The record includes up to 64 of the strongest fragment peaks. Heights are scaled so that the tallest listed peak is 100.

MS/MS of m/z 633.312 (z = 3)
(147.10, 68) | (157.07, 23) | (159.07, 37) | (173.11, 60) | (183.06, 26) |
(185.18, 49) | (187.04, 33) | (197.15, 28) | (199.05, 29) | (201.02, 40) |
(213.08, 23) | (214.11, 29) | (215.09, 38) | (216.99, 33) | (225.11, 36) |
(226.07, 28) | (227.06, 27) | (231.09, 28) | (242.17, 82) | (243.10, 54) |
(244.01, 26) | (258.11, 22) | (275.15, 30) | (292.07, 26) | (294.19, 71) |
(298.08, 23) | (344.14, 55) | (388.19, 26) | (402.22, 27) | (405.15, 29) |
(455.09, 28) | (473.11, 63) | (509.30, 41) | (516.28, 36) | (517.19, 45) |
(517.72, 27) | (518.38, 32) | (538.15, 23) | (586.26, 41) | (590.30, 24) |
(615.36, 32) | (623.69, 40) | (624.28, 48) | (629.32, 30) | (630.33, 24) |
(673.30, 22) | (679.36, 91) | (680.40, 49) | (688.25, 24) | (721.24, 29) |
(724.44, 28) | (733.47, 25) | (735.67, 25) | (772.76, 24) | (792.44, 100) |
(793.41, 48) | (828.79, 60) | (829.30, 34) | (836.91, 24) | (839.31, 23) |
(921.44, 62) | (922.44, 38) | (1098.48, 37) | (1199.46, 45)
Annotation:
- y1 +K, 147.10
- y2 +F, 294.19
- y4 +ED, 538.15
- y6 +SV, 724.44
- y7 +D, 839.31
- y9 +MQ, 1098.48
- y10 +T, 1199.46
- y12^2+ +LK, 721.24
- y14^2+ +SE, 828.79
- b2 +LQ, 242.17
- b2-NH3, 225.11
- a2, 214.11
Call: LQSELKTMQDSVEDFK
Assignment confidence: firm
Modified residues: none
Calculated monoisotopic mass: 1896.9139 Da
Intensity explained: 22%

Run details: Sample origin: Homo sapiens. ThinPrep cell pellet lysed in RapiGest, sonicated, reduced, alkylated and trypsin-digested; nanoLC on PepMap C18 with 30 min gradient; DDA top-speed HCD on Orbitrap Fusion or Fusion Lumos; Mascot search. Recorded for this sample: material: cervical cytology cells (ThinPrep liquid-based sample); method: Orbitrap Fusion Lumos, DDA. The proteins underwent trypsin digestion. The fragment scans are low resolution (about ±0.5 m/z).